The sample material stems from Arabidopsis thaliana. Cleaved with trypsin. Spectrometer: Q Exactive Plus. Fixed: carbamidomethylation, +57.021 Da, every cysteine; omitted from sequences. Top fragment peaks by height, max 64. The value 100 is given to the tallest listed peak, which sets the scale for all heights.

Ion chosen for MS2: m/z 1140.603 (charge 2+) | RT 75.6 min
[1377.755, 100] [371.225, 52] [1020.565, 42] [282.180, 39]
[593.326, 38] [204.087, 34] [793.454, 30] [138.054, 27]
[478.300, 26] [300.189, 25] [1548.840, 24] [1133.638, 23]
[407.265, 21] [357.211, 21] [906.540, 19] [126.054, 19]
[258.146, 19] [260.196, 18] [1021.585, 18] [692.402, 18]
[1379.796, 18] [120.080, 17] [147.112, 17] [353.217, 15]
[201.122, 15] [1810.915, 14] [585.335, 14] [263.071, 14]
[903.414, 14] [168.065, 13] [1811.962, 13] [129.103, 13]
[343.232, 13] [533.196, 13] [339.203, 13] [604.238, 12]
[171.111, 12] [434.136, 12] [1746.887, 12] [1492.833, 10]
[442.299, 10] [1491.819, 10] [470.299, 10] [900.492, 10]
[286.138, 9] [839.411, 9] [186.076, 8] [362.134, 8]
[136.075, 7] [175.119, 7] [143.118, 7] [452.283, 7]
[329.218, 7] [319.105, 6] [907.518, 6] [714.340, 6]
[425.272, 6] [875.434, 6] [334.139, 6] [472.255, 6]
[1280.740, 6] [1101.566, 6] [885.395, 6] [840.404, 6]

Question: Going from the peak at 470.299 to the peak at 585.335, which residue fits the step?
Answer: The spacing comes out at 115.036. That corresponds to aspartate (D), residue mass 115.027.

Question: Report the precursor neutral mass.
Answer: In daltons, 2279.191, from (m/z − 1.00728) × 2.

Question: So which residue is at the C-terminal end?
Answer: Lysine (K).

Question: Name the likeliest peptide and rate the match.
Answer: LSVAVDM[+15.9949]GNPFLNLTVDAFLK, 0.99

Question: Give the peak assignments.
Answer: 147.112 y1, 260.196 y2, 407.265 y3, 478.300 y4, 593.326 y5, 692.402 y6, 793.454 y7, 906.540 y8, 1020.565 y9, 1133.638 y10, 1280.740 y11, 1377.755 y12, 1491.819 y13, 1548.840 y14, 1810.915 y16, 201.122 b2, 300.189 b3, 371.225 b4, 470.299 b5, 585.335 b6, 903.414 b9, 129.103 y1-18, 282.180 b3-18, 353.217 b4-18, 452.283 b5-18, 714.340 b7-18, 343.232 a4, 442.299 a5, 143.118 int. VA-28, 171.111 int. VA, 258.146 int. SVA, 263.071 int. DM[+15.9949], 286.138 int. AVD, 319.105 int. M[+15.9949]GN, 334.139 int. DAF, 357.211 int. SVAV, 362.134 int. VDM[+15.9949], 434.136 int. DM[+15.9949]GN, 472.255 int. NPFL, 120.080 imm F, 1492.833 y13 13C

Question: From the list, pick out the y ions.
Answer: y1, y2, y3, y4, y5, y6, y7, y8, y9, y10, y11, y12, y13, y14 and y16.